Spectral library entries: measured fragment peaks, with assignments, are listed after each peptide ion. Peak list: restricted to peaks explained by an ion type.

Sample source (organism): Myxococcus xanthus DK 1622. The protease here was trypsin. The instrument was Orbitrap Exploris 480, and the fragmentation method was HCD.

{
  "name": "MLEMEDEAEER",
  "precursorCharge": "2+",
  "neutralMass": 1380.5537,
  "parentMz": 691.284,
  "moz": [261.090, 304.163, 374.175, 433.204, 504.242, 504.701, 615.275, 633.283, 748.312, 877.349, 1008.395, 1119.426, 1250.524],
  "int": [6, 19, 54, 14, 32, 4, 5, 31, 56, 77, 100, 25, 20],
  "label": ["internal EM", "y2", "b3", "y3", "y4", "y8 2+", "y5-H2O", "y5", "y6", "y7", "y8", "y9-H2O", "y10"]
}
Est. probability: 99%

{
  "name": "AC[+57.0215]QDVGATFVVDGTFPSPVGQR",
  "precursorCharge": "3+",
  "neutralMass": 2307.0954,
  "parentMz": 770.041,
  "moz": [278.663, 360.200, 370.705, 444.239, 475.160, 556.320, 574.228, 643.350, 702.293, 740.404, 785.330, 803.342, 887.474, 932.386, 950.406, 988.511, 1045.539, 1049.467, 1142.559, 1160.572, 1241.638, 1259.629, 1403.621],
  "int": [4, 6, 13, 5, 7, 12, 10, 8, 7, 100, 4, 5, 18, 9, 7, 5, 10, 10, 4, 13, 5, 9, 4],
  "label": ["y5 2+", "y3", "y7 2+", "y8 2+", "b4", "y5", "b5", "y6", "b7", "y7", "b8-H2O", "b8", "y8", "b9-H2O", "b9", "y9", "y10", "b10", "y11-H2O", "y11", "y12-H2O", "y12", "b14-H2O"]
}
Est. probability: 99%